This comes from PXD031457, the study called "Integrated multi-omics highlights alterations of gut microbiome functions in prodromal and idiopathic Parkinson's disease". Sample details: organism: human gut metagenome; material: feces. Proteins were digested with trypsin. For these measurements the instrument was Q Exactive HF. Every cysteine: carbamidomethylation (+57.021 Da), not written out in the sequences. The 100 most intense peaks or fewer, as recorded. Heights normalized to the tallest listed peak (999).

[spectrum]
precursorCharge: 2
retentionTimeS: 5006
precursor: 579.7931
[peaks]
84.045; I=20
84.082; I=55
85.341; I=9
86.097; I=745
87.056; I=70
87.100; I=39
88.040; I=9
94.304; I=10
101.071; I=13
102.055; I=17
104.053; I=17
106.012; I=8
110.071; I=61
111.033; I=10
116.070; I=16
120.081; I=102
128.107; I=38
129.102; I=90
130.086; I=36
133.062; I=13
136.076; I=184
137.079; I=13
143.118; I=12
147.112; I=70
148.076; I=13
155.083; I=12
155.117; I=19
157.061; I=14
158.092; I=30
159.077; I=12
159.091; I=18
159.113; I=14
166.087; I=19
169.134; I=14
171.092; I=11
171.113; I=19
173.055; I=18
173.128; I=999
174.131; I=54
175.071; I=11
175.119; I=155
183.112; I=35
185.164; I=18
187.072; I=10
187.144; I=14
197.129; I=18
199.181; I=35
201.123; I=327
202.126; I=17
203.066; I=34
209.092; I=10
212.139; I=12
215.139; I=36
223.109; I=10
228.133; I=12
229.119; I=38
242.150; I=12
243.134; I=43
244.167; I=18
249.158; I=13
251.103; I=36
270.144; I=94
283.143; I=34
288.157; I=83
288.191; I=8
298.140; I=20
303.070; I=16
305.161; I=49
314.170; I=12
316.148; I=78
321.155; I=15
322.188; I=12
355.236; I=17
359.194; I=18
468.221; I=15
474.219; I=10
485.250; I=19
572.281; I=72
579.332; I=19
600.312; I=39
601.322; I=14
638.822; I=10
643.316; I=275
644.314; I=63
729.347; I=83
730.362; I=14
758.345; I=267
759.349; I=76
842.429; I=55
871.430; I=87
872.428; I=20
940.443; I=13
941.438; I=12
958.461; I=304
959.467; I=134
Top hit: SLSLDASYFR - 99%
Modifications: none
Monoisotopic mass: 1157.5717 Da
Mass error: -0.0 ppm
Intensity explained: 76%
Bonds covered: 8 of 9
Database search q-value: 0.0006
Precursor neutral mass: 1157.572 Da
Annotated peaks: [(173.128, "a2"), (86.097, "imm L/I"), (201.123, "b2"), (958.461, "y8"), (643.316, "y5"), (758.345, "y6"), (136.076, "imm Y"), (175.119, "y1"), (959.467, "y8 13C"), (120.081, "imm F"), (270.144, "b3-H2O"), (871.430, "y7"), (288.157, "b3"), (316.148, "int(SLD)"), (759.349, "y6 13C"), (572.281, "y4"), (644.314, "y5 13C"), (174.131, "a2 13C"), (305.161, "y2-NH3"), (87.100, "imm L/I 13C"), (229.119, "int(LD)"), (251.103, "int(SY)"), (183.112, "b2-H2O"), (158.092, "y1-NH3"), (298.140, "int(SLD-H2O)"), (872.428, "y7 13C"), (485.250, "y3"), (202.126, "b2 13C"), (468.221, "y3-NH3"), (137.079, "imm Y 13C"), (940.443, "y8-H2O"), (941.438, "y8-H2O 13C"), (159.077, "int(AS)"), (322.188, "y2"), (187.072, "int(DA)"), (223.109, "int(SY-CO)"), (88.040, "imm D")]